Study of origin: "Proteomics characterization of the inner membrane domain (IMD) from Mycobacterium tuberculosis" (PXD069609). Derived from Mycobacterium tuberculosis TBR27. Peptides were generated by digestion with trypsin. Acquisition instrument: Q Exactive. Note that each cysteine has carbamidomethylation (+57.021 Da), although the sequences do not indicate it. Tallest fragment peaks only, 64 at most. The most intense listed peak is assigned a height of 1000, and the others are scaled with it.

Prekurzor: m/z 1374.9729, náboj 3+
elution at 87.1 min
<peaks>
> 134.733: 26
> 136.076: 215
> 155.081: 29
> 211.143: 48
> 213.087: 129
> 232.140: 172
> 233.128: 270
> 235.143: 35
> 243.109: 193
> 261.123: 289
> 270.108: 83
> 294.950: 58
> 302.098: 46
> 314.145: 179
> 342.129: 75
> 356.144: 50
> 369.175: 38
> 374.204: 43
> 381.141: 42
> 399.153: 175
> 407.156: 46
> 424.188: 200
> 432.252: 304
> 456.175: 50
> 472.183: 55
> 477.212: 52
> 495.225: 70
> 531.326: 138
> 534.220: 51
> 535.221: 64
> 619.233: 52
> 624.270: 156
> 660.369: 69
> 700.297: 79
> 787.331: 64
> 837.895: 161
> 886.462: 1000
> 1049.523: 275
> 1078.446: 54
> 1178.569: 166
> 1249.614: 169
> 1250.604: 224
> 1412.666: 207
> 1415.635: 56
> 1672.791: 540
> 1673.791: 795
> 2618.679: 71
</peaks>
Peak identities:
  232.140 y2
  432.252 y4
  531.326 y5
  660.369 y6
  886.462 y8
  1049.523 y9
  1178.569 y10
  1249.614 y11
  1412.666 y12
  1672.791 y14
  243.109 b2
  314.145 b3
  477.212 b4
  155.081 internal GP
  211.143 internal PL
  213.087 internal DP
  233.128 internal PY-CO
  261.123 internal PY
  270.108 internal GPD
  302.098 internal DEG
  342.129 internal EDP
  356.144 internal PEE
  374.204 internal PLY
  399.153 internal GPDE
  407.156 internal YGAD
  424.188 internal PYY
  495.225 internal PYYA
  624.270 internal PYYAE
  787.331 internal PYYAEY
  136.076 imm(Y)
  1250.604 y11 isotope
  1673.791 y14 isotope
Assignment: NQAYGADIEDPLYVLAGPDEGYVPYYAEYPEEVSLGR
Probability correct: 90%
PTMs: none
Bonds covered: 13 of 36
From protein: Medium/long-chain-fatty-acid--CoA ligase FadD6 (fadD6, O05307)
Position in protein: 557-593
Taxon: Mycobacterium tuberculosis
Measured neutral mass: 4121.897 Da
Order taken from the database: N1-Q2, G5-V23, P24-Y25, P30-E31, S34-L35, G36-R37